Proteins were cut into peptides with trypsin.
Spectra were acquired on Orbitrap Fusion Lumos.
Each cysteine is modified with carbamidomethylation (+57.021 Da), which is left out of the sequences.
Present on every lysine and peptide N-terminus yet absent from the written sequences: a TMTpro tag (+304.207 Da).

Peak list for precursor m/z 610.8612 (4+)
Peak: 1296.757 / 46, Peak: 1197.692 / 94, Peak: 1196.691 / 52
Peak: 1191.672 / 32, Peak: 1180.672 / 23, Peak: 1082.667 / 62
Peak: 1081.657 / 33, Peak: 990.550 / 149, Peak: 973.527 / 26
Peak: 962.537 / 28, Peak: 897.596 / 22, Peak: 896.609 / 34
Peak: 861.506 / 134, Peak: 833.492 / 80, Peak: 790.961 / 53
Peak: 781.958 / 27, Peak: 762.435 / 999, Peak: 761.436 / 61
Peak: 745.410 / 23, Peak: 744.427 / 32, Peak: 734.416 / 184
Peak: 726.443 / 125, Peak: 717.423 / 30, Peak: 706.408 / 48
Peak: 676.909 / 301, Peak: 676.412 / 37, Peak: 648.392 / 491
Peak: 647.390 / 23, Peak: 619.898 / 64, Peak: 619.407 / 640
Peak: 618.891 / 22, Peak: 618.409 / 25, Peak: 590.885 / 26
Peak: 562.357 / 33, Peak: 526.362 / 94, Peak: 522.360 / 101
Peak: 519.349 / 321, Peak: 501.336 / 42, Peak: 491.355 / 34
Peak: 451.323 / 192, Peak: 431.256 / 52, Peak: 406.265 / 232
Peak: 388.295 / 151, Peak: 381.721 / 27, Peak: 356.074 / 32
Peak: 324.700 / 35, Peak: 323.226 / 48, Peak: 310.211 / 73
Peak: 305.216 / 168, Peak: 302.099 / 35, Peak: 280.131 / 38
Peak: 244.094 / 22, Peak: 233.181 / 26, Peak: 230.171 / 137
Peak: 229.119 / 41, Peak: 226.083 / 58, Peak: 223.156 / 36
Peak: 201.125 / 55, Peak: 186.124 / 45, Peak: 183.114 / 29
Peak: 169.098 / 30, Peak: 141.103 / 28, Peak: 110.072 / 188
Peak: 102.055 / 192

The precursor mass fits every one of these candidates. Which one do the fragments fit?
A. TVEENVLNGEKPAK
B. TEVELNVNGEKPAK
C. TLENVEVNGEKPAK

Choose C, TLENVEVNGEKPAK. Totals of matched b and y ions: 8 for A, 9 for B and 12 for C.

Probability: 0.99
What each peak is: 102.055 immonium E, 141.103 int(PA-28), 169.098 int(PA), 201.125 int(VE-28), 226.083 int(EN-18), 229.119 int(VE), 244.094 int(EN), 305.216 whole tag, 310.211 y3^2, 406.265 b1, 451.323 y1, 491.355 a2, 501.336 b2-18, 519.349 b2, 522.360 y2, 526.362 y4^2, 562.357 int(EK), 590.885 y5^2, 648.392 b3, 676.412 y7^2, 744.427 b4-18, 745.410 b4-17, 762.435 b4, 781.958 y9-17^2, 861.506 b5, 973.527 b6-17, 990.550 b6